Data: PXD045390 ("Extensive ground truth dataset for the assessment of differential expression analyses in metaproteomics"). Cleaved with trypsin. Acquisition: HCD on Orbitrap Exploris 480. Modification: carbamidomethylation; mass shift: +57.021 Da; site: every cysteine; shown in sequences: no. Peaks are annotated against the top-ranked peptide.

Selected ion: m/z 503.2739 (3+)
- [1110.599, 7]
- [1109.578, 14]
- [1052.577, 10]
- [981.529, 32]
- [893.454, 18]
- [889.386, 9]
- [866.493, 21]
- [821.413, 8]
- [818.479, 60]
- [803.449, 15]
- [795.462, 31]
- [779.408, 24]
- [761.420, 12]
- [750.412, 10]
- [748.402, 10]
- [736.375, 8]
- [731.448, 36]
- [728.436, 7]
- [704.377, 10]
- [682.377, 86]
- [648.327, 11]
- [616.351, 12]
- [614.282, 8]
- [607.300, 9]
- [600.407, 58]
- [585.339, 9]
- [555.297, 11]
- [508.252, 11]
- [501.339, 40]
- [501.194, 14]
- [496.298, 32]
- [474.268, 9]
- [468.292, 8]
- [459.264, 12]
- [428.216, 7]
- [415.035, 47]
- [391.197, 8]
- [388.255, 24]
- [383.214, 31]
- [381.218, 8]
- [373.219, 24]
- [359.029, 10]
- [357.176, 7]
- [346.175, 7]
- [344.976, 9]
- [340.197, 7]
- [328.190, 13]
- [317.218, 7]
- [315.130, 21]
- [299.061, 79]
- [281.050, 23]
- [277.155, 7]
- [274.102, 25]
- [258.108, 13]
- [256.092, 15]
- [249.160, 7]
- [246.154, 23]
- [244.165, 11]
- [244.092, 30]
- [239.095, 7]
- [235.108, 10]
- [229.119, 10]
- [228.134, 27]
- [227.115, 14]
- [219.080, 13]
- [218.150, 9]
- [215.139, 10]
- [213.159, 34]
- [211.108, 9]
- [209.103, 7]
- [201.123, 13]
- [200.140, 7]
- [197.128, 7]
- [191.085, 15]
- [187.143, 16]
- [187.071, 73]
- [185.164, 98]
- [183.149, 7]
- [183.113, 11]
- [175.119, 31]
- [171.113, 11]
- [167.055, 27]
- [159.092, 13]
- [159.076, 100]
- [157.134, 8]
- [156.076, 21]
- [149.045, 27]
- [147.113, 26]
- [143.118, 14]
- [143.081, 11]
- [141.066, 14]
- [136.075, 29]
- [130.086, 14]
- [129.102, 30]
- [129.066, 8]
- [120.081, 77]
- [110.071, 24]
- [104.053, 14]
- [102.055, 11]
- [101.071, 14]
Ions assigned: y1+ +R (175.119); y2+ +A (246.154); y3+ +H (383.214); y4+ +I (496.298); y5+ +W (682.377); y6+ +I (795.462); y7+ +A (866.493); y8+ +D (981.529); y9+ +A (1052.577); y10+ +G (1109.578); y10++ (555.297); y12++ +DA (648.327); b2+ +VL (213.159); b3+ +D (328.190); b4-H2O+ (381.218); a2+ (185.164); DAG internal (244.092); ADA internal (258.108); DAGA internal (315.130); LDAG internal (357.176); H immonium (110.071); W immonium (159.092)
Proposed sequence: VLDAGADAIWIHAR - near certain
Formula: C68H106N20O19
Precursor error: +3.7 ppm
Intensity explained: 29%
Bonds covered: 12 of 13
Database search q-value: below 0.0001
Neutral mass: 1506.800 Da
Stretches of unproven order: V1-L2